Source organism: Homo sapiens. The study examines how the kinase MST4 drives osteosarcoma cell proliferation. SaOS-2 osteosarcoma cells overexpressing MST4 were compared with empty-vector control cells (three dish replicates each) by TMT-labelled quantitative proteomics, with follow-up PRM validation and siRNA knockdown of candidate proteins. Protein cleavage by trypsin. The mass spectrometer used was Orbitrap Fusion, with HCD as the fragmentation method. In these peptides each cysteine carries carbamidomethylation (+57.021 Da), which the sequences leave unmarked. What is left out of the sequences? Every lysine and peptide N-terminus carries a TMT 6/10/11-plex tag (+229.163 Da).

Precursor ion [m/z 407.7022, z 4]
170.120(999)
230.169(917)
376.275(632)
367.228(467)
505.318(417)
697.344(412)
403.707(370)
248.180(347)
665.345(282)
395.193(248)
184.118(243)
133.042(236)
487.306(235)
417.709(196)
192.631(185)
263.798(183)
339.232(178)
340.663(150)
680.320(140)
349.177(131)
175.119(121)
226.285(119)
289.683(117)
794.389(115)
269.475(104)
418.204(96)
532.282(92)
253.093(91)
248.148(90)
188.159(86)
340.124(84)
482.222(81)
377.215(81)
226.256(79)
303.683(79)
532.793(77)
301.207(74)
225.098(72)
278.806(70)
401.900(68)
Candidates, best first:
#1 HQSDHECEK 0.99
Modifications: only the fixed ones
Formula: C61[13C]8H108N18[15N]2O23S
Calculated monoisotopic mass: 1626.7826 Da
Precursor error: -1.8 ppm
Intensity explained: 60%
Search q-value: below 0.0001
From protein: AN1-type zinc finger protein 1 (ZFAND1, Q8TCF1)
Protein's organism: Homo sapiens
Neutral mass: 1626.780 Da
Matched peaks: {"376.275": "y1", "505.318": "y2", "665.345": "y3", "794.389": "y4", "367.228": "b1", "184.118": "b1(2+)", "248.148": "b2(2+)", "697.344": "b4", "349.177": "b4(2+)", "417.709": "b5(2+)", "278.806": "b5(3+)", "482.222": "b6(2+)", "487.306": "y2-18", "680.320": "b4-17", "340.663": "b4-17(2+)", "339.232": "a1", "225.098": "internal-DH-28", "253.093": "internal-DH", "340.124": "internal-SDH", "133.042": "immonium C(cam)", "230.169": "tag ion"}